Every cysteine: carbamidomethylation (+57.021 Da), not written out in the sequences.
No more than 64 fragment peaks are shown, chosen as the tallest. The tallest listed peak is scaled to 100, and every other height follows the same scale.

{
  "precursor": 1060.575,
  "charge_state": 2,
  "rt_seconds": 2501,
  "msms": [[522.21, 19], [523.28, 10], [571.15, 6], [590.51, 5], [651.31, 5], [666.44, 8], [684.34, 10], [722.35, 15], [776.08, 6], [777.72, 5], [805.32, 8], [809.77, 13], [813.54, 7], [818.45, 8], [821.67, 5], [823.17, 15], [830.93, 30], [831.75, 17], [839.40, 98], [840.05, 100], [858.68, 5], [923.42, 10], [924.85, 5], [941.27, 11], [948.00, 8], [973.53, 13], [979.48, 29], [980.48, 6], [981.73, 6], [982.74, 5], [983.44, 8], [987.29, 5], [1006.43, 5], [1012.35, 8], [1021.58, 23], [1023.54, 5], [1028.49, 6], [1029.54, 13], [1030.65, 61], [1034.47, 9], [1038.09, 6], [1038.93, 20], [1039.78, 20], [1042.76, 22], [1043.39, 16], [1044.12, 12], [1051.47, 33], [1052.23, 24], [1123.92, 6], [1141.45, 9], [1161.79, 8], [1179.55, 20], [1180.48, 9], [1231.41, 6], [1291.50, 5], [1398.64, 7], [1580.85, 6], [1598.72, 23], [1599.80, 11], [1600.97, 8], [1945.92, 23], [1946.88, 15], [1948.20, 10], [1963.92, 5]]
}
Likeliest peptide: ILTDKLKEAETRAEFAER (confident)
Modified residues: none
Formula: C92H154N26O31
Bonds covered: 8 of 17
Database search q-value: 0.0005
Species: Homo sapiens
Neutral mass: 2119.135 Da
Order taken from the database: I1-D4, K5-L6, K7-E8, A9-E10, T11-R12, F15-E17
Marked peaks: y4 (522.21) | y10++ (590.51) | y5 (651.31) | b6-H2O (666.44) | b6 (684.34) | y6 (722.35) | y14-H2O++ (830.93) | y14++ (839.40) | b8-H2O (923.42) | b17++ (973.53) | y8 (979.48) | y8 isotope (980.48) | precursor-H2O++ (1051.47) | y10 (1179.55) | y10 isotope (1180.48) | y11-NH3 (1291.50) | b12 (1398.64) | b14-H2O (1580.85) | b14 (1598.72) | b14 isotope (1599.80) | b17 (1945.92) | b17 isotope (1946.88)

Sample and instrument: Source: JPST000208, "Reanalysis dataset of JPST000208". The origin of the sample is Homo sapiens. Sample details: material: cultured cells; health: colorectal cancer; mixed cell lines: SW480 (non-metastatic) and SW620 (metastatic). The peptides result from digestion with trypsin. The instrument was LTQ Orbitrap Velos. MS2 resolution: low (0.5 m/z tolerance).